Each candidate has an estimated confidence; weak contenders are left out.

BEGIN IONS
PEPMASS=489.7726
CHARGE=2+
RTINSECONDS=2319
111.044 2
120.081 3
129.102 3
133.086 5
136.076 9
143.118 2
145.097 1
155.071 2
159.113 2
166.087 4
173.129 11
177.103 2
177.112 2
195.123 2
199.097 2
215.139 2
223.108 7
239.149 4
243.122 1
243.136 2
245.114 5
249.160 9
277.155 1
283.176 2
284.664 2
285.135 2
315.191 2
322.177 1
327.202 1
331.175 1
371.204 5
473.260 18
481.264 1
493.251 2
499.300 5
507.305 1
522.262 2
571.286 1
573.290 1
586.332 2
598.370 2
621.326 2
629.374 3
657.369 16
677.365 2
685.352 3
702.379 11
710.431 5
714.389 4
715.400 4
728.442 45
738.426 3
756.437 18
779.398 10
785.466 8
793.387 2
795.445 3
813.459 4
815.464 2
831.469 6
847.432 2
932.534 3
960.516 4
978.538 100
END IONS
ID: RVDKSAVGF
Probability correct: 0.99
Next best: n/a
Elemental formula: C43H71N13O13; Calculated monoisotopic mass: 977.5294 Da; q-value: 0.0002; Neutral mass: 977.531 Da; Order not fixed by the main ion series: R1-D3
Fragment ions: imm. F at 120.081; y1 at 166.087; y2 at 223.108; b2-NH3 at 239.149; b5-H2O²⁺ at 284.664; y3 at 322.177; b3 at 371.204; p-NH3²⁺ at 481.264; b4 at 499.300; b5 at 586.332; a6 at 629.374; b6 at 657.369; a7 at 728.442; b7-H2O at 738.426; b7 at 756.437; a8 at 785.466; b8-H2O at 795.445; b8 at 813.459; p at 978.538

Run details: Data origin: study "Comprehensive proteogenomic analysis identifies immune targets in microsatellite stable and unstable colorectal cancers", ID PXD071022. Sample organism: Homo sapiens. Recorded for this sample: material: primary tumor tissue (colon); clinical group: gastrointestinal stromal tumor; extract: HLA class I peptides (W6/32 immunoprecipitation). There was no protease digestion in this experiment. The spectra were recorded on Orbitrap Ascend.